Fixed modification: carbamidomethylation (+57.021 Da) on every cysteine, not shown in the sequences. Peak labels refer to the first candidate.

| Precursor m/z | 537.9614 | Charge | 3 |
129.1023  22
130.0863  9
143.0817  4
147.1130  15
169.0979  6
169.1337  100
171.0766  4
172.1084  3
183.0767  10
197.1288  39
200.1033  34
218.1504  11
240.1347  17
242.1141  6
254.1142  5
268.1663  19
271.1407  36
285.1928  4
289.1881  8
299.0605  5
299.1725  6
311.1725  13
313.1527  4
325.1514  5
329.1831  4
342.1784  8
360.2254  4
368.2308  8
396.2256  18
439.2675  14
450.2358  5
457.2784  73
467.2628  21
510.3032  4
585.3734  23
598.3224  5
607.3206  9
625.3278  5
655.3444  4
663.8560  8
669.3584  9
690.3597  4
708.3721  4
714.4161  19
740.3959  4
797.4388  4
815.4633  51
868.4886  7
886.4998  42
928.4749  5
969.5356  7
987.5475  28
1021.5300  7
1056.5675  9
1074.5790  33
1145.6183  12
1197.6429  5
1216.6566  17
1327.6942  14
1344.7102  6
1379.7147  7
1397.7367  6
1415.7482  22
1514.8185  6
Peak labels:
147.1130 → y_1 +K
218.1504 → y_2 +A
289.1881 → y_3 +A
360.2254 → y_4 +A
457.2784 → y_5 +P
585.3734 → y_6 +K
714.4161 → y_7 +E
815.4633 → y_8 +T
886.4998 → y_9 +A
987.5475 → y_10 +T
1074.5790 → y_11 +S
1145.6183 → y_12 +A
1216.6566 → y_13 +A
1344.7102 → y_14 +Q
1415.7482 → y_15 +A
1514.8185 → y_16 +V
197.1288 → b_2 +PV
268.1663 → b_3 +A
396.2256 → b_4 +Q
467.2628 → b_5 +A
625.3278 → b_7 +AS
129.1023 → y_1-H2O
130.0863 → y_1-NH3
868.4886 → y_9-H2O
969.5356 → y_10-H2O
1056.5675 → y_11-H2O
1327.6942 → y_14-NH3
663.8560 → y_14-H2O^2+
1397.7367 → y_15-H2O
450.2358 → b_5-NH3
607.3206 → b_7-H2O
169.1337 → a_2
368.2308 → a_4
439.2675 → a_5
143.0817 → internal AA
169.0979 → internal PA
172.1084 → internal AQ-CO
200.1033 → internal AQ
240.1347 → internal PAA
271.1407 → internal AQA
299.1725 → internal VAQ
311.1725 → internal PAAA
342.1784 → internal AQAA
Match: PVAQAASTATEKPAAAK
Match probability: 99%
Alternative assignments: none
Molecular formula: C69H118N20O24; From protein: Histone H1.1 (H1-1, P43275); Residues: 6-22; Neutral mass: 1610.862 Da

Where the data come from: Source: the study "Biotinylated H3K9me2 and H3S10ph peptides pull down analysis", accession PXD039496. Origin (species): Mus musculus. Sample details: strain: EGFP-SSC cell line; material: spermatogonial stem cell lysate; treatment: H3S10ph peptide bait; time: 48 h differentiation co-culture; extract: biotin-streptavidin peptide pull-down, on-bead digest. Digestion: trypsin. Instrument for these spectra: Orbitrap Fusion Lumos. Note that fragments of known charge are reported as if singly charged.